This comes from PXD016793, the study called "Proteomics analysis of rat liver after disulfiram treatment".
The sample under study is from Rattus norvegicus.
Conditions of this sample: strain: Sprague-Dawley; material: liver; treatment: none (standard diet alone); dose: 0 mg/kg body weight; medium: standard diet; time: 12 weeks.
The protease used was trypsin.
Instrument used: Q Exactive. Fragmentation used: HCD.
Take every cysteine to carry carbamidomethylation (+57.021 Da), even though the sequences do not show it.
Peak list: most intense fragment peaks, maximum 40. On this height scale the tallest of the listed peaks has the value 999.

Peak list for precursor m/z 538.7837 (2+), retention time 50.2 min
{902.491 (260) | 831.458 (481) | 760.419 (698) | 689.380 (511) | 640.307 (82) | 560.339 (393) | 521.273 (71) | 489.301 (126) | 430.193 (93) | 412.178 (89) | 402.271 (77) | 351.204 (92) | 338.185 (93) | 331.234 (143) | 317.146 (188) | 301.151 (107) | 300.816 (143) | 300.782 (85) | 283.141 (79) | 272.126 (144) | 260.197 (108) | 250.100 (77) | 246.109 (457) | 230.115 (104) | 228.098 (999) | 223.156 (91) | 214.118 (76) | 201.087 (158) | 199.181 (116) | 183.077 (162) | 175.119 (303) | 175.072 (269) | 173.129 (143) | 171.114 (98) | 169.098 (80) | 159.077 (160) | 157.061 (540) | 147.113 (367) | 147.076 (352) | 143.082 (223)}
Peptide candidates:
  SSAAAEASAALK | very strong, 99%
Molecular formula: C44H77N13O18
Precursor error: +1.8 ppm
Explained intensity: 80%
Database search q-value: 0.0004
Organism: Rattus norvegicus
Termini: one end was not made by the enzyme
Assigned peaks: int AA 143.082 | a2 147.076 | y1 147.113 | b2-H2O 157.061 | int SA 159.077 | b2 175.072 | int AE-H2O 183.077 | int AE 201.087 | int AAA 214.118 | b3-H2O 228.098 | int SAA 230.115 | b3 246.109 | y2 260.197 | int AAE 272.126 | int SAAA 301.151 | b4 317.146 | y3 331.234 | y4 402.271 | y5 489.301 | y6 560.339 | y7 689.380 | y8 760.419 | y9 831.458 | y10 902.491